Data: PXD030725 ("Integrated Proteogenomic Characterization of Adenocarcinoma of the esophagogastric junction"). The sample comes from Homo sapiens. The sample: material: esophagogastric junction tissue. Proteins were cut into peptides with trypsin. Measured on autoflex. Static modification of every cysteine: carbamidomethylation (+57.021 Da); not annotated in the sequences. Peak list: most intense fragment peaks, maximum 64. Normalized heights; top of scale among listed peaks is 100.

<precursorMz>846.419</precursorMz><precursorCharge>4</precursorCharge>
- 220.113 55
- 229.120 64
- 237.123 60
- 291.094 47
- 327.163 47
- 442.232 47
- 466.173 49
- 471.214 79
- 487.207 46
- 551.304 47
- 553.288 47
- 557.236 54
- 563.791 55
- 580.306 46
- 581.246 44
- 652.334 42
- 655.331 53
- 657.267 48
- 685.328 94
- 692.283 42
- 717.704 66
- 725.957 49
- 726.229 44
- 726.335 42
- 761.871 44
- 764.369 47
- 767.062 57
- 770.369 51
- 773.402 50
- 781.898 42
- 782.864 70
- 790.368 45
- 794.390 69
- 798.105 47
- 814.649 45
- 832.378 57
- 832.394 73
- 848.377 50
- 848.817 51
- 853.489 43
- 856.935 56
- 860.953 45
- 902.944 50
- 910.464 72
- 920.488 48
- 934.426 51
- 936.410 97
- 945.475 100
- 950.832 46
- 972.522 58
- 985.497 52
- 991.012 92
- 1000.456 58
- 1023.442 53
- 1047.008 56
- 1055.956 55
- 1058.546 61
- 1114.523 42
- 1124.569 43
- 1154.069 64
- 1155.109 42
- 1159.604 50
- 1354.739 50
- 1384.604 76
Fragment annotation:
y6	685.328
y7 +F	832.394
y8 +L	945.475
y9 +L	1058.546
y10 +T	1159.604
y10++	580.306
y16++	902.944
b18++	1047.008
a3	327.163
ID: EQPYHPPDIKPLYCVPASMTLLFQESGHK, probability 90%
Elemental formula: C154H232N38O44S2
Matched intensity: 16%
Bond coverage: 7 of 28
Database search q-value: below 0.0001
Protein match: Eukaryotic translation initiation factor 2D (EIF2D, P41214)
Position in protein: 373-401
Organism: Homo sapiens
Precursor neutral mass: 3381.647 Da
Order taken from the database: E1-Y13, C14-S18, Q24-K29